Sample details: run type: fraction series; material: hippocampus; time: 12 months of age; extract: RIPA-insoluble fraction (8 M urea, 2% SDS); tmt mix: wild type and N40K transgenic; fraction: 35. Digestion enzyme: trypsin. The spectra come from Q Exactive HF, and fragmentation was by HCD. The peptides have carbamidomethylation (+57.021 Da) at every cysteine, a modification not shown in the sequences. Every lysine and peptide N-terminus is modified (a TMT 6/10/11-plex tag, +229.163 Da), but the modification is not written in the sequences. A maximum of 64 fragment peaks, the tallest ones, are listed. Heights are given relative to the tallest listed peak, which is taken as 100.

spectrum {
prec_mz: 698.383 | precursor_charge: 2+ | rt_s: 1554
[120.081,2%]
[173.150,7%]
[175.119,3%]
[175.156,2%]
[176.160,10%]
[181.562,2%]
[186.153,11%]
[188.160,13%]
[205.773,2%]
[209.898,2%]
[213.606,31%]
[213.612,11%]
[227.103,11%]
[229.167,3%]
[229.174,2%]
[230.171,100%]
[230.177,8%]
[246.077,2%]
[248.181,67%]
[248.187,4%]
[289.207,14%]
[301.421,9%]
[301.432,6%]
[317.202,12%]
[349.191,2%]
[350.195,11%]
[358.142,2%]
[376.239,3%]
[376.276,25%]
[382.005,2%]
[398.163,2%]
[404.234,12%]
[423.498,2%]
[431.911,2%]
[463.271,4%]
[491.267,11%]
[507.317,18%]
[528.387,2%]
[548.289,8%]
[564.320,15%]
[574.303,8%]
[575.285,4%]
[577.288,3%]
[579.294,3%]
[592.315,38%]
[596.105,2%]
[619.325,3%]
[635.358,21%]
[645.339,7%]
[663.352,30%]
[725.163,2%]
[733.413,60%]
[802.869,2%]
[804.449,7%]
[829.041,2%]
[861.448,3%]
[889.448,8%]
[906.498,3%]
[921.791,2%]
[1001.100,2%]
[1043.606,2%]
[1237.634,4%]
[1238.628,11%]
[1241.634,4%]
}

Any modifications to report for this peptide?
The answer is no.

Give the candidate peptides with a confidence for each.
SSSTAPEMK
Confidence: near certain

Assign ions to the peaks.
m/z 230.171: cleaved tag
m/z 733.413: y4
m/z 592.315: b4
m/z 663.352: b5
m/z 376.276: y1
m/z 635.358: a5
m/z 507.317: y2
m/z 564.320: a4
m/z 289.207: a1
m/z 317.202: b1
m/z 404.234: b2
m/z 491.267: b3
m/z 574.303: b4-H2O
m/z 889.448: b7
m/z 645.339: b5-H2O
m/z 804.449: y5
m/z 463.271: a3
m/z 861.448: a7
m/z 376.239: a2
m/z 358.142: int(PEM)

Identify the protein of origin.
Transcription factor 20 (Tcf20, Q9EPQ8), residues 853 to 861.